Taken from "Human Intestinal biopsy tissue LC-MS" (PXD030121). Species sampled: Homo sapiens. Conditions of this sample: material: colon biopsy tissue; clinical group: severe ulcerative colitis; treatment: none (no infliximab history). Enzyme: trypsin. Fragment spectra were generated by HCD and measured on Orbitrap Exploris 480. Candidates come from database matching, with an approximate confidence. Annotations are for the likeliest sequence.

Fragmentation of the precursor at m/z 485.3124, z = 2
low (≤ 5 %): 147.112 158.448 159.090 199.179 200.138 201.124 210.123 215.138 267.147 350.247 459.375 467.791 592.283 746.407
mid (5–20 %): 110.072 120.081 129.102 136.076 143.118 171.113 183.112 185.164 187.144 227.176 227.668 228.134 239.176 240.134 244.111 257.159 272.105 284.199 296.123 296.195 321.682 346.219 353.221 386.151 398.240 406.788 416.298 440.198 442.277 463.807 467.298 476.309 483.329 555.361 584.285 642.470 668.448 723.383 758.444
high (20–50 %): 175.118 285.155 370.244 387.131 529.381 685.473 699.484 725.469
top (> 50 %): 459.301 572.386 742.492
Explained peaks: 143.118 int. GL-CO; 171.113 int. GL; 175.118 y1; 199.179 int. LI-CO; 200.138 a3; 210.123 b3-H2O; 227.176 int. LI; 228.134 b3; 257.159 a4; 267.147 b4-H2O; 284.199 int. LGL; 285.155 b4; 346.219 y2; 370.244 a5; 398.240 b5; 442.277 y3-NH3; 459.301 y3; 476.309 prec-H2O++; 555.361 y4-NH3; 572.386 y4; 668.448 y5-NH3; 685.473 y5; 725.469 y6-NH3; 742.492 y6
What it could be:
  GGLGLILK[Carbamyl]R (fairly confident, 90%)
Modified residues: carbamylation on K8; Elemental formula: C43H80N14O11; Matched intensity: 62%; Taxon: Homo sapiens; Precursor neutral mass: 968.610 Da; Order taken from the database: G1-L3